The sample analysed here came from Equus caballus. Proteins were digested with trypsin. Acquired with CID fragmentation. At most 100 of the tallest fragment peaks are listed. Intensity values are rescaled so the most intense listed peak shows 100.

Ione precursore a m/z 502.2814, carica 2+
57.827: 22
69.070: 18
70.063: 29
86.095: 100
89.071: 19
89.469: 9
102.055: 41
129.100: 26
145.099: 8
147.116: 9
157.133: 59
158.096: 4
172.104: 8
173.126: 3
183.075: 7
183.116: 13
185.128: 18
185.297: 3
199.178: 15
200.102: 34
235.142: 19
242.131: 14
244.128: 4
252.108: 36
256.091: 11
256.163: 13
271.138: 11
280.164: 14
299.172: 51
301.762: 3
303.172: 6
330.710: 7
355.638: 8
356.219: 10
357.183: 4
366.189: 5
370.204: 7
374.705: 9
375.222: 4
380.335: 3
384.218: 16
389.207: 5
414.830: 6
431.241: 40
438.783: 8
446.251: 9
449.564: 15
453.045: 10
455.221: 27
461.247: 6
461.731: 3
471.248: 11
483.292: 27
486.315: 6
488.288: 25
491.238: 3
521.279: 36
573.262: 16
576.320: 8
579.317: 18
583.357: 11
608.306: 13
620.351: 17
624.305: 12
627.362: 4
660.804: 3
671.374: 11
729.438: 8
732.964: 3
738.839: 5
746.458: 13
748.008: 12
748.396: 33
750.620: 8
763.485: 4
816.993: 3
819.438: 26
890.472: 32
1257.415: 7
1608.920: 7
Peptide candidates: {"IAAQVFAQR": "fairly confident"}
PTMs: none
Formula: C45H74N14O12
Calculated mass: 1002.5611 Da
Bond coverage: 6 of 8
Protein match: Radial spoke head 3 (RSPH3, F7D4W4)
Location: 421-429
Species: Equus caballus
Residues whose order the peaks leave open: F6-A7, Q8-R9
Assignments: 303.172: y2, 521.279: y4, 620.351: y5, 748.396: y6, 374.705: y6 2+, 819.438: y7, 890.472: y8, 185.128: b2, 256.163: b3, 384.218: b4, 483.292: b5, 357.183: y3-NH3, 366.189: y6-NH3 2+, 157.133: a2, 271.138: internal AAQ, 370.204: internal AAQV, 86.095: immonium L/I